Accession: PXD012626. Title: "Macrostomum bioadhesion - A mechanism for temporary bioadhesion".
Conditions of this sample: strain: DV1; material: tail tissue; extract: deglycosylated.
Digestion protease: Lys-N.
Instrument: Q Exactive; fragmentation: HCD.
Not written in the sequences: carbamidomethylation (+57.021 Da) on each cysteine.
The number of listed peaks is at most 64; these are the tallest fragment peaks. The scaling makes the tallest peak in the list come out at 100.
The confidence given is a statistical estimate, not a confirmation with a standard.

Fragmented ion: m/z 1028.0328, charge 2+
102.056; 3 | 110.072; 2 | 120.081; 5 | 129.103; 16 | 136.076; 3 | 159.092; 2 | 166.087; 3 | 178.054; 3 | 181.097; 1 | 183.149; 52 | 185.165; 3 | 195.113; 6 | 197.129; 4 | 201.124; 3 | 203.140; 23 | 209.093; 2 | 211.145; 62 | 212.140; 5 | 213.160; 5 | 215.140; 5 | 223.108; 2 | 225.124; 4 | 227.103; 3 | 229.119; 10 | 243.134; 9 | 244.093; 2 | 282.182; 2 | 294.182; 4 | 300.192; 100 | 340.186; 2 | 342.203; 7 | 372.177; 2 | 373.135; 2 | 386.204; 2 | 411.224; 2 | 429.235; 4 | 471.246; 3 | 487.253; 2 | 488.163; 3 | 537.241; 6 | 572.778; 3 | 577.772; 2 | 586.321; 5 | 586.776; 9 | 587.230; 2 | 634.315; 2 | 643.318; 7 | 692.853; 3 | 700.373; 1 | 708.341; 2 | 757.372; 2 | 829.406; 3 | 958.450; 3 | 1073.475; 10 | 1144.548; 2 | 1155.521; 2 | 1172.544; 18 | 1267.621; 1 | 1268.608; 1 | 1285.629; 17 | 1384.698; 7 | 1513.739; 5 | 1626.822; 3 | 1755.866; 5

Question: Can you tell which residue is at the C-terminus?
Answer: A, that is, alanine.

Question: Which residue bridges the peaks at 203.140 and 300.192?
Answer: Peak-to-peak difference 97.052; matches proline (P), residue mass 97.053.

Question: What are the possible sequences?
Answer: KAGETVNEEDVIVELEPLA [very strong, 99%]

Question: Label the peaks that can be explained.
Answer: 102.056 = immonium E, 183.149 = int PL-CO, 185.165 = int VI-CO, 201.124 = int TV, 203.140 = y2, 209.093 = int EP-H2O, 211.145 = int PL, 213.160 = int VI, 215.140 = int EL-CO, 225.124 = int EL-H2O, 227.103 = int EP, 229.119 = int VE, 243.134 = int EL, 244.093 = int NE, 282.182 = y3-H2O, 300.192 = y3, 340.186 = int LEP, 342.203 = int IVE, 372.177 = int ELE, 373.135 = int NEE, 386.204 = b4, 411.224 = y4-H2O, 429.235 = y4, 471.246 = int VELE, 487.253 = b5, 488.163 = int NEED, 537.241 = b10(2+), 577.772 = b11-H2O(2+), 586.321 = b6, 586.776 = b11(2+), 634.315 = b12-H2O(2+), 643.318 = b12(2+), 692.853 = b13(2+), 757.372 = b14(2+), 829.406 = b8, 958.450 = b9, 1073.475 = b10, 1144.548 = a11, 1155.521 = b11-NH3, 1172.544 = b11, 1267.621 = b12-H2O, 1268.608 = b12-NH3, 1285.629 = b12, 1384.698 = b13, 1513.739 = b14, 1626.822 = b15, 1755.866 = b16

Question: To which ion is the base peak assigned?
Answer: m/z 300.192 is labelled y3, which refers to the last 3 residues (PLA), charge 1+.